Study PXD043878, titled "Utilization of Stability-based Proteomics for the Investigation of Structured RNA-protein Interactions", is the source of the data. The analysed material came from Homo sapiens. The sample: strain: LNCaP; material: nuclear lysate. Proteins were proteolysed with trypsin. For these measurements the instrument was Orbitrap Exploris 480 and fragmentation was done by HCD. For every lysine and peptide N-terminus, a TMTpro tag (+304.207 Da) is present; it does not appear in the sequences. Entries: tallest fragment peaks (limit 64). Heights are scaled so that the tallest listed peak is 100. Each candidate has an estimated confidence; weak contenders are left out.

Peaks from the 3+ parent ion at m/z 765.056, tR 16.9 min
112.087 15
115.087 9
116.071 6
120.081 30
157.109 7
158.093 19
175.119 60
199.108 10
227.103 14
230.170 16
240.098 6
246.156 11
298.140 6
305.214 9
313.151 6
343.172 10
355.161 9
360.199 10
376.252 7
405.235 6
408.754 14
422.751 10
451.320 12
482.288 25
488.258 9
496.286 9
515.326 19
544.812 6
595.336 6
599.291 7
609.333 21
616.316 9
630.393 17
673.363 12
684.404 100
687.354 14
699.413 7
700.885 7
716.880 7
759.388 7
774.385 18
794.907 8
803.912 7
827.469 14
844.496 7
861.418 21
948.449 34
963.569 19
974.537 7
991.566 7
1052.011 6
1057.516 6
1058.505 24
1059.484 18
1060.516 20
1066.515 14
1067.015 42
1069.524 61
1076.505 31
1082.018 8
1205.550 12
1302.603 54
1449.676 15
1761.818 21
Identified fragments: 112.087 imm R-NH3; 120.081 imm F; 157.109 y1-H2O; 158.093 y1-NH3; 175.119 y1; 199.108 int PE-CO; 227.103 int PE; 246.156 y2; 305.214 tag ion; 313.151 int PSQ; 343.172 y3-NH3; 355.161 int PEQ; 360.199 y3; 376.252 b1; 422.751 b5^2; 488.258 y4; 496.286 b6^2; 515.326 b2-NH3; 544.812 b7^2; 599.291 y5-NH3; 609.333 b8^2; 616.316 y5; 673.363 b9^2; 687.354 y6; 699.413 b4-NH3; 716.880 b10^2; 759.388 p-NH3^3; 774.385 y7; 794.907 b12-H2O^2; 803.912 b12^2; 827.469 b5-NH3; 844.496 b5; 861.418 y8; 948.449 y9; 963.569 a6; 974.537 b6-NH3; 991.566 b6; 1058.505 y10-H2O; 1059.484 y10-NH3; 1076.505 y10; 1205.550 y11; 1302.603 y12; 1449.676 y13; 1761.818 y16
Rank 1: ARPSQFPEQSSSAQQNAR 0.99
Modifications: only the fixed ones; Monoisotopic mass: 2292.1532 Da; Explained intensity: 63%; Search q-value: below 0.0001; From protein: Isoform 2 of Kinesin-like protein KIF2A (KIF2A, O00139-2); Protein positions: 91-108; Protein's organism: Homo sapiens; Measured neutral mass: 2292.146 Da; Residues whose order the peaks leave open: P3-Q5